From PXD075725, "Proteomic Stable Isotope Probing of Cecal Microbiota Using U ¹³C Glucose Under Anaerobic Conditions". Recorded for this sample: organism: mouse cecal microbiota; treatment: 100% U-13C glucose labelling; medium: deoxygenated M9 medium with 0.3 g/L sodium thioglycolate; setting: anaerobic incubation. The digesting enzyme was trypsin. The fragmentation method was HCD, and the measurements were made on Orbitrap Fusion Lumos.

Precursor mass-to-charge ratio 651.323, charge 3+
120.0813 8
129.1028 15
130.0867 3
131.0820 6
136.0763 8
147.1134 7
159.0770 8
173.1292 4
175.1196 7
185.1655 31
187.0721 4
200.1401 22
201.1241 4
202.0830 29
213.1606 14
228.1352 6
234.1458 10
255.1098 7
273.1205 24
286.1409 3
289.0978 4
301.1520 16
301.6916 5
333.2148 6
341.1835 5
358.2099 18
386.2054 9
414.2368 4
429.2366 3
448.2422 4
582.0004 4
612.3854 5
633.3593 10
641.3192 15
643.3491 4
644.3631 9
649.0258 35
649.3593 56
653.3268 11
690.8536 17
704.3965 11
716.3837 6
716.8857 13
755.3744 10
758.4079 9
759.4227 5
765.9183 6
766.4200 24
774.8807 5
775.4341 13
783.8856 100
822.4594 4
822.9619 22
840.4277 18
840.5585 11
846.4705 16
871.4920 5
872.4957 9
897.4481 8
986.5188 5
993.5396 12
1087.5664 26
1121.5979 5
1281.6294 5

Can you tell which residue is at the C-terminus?
That is lysine (K).

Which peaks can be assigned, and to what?
imm. F 120.0813, y(1)-H2O 129.1028, y(1)-NH3 130.0867, a(2) 131.0820, y(1) 147.1134, b(2) 159.0770, int GE 187.0721, int NI-CO 200.1401, int SN 202.0830, int NI 228.1352, y(2) 234.1458, b(3)-H2O 255.1098, b(3) 273.1205, int GEV 286.1409, int C[+57.0215]Q 289.0978, int GKD 301.1520, y(3) 333.2148, a(4) 358.2099, b(4) 386.2054, y(4) 448.2422, y(6) 633.3593, y(12)(2+) 641.3192, b(7)-H2O 653.3268, y(13)(2+) 690.8536, y(7) 704.3965, y(14)(2+) 755.3744, y(8)-NH3 758.4079, y(15)-H2O(2+) 774.8807, y(8) 775.4341, y(15)(2+) 783.8856, y(16)(2+) 840.4277, y(9) 846.4705, y(17)(2+) 897.4481, y(10) 993.5396, y(11) 1121.5979, y(12) 1281.6294

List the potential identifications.
ASNIGEVC[+57.0215]QFAAAGKDVSK, probability 99%

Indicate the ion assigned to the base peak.
The peak at m/z 783.8856 is assigned to y(15)(2+), which represents the last 15 residues (GEVCQFAAAGKDVSK), charge 2+.

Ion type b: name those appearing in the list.
b2, b3 and b4.